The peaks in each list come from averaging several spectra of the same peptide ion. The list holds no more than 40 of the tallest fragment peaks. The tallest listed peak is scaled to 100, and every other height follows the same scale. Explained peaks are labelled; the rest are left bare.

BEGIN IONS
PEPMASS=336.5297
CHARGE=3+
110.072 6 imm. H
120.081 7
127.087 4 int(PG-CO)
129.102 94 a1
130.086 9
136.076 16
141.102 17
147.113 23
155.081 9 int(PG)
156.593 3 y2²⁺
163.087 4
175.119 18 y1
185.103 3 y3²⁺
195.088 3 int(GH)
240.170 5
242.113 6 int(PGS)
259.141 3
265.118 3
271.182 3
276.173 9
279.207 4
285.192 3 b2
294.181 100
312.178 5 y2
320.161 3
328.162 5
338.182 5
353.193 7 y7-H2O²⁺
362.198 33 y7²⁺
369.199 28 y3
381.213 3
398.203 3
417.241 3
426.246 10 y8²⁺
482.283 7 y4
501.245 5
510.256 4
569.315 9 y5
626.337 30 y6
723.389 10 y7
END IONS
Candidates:
#1 [+57.0215]-VKPGSLGHR | 0.98
Modifications: carbamidomethylation on the N-terminus; Elemental formula: C43H74N16O12; Intensity explained: 55%; Bonds covered: 8 of 8; Protein: Phosphopentomutase (deoB, P0A6K6); Residues: 373-381; Taxon: Escherichia coli; Order taken from the database: none

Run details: Taxon: Escherichia coli. Fragmentation | HCD.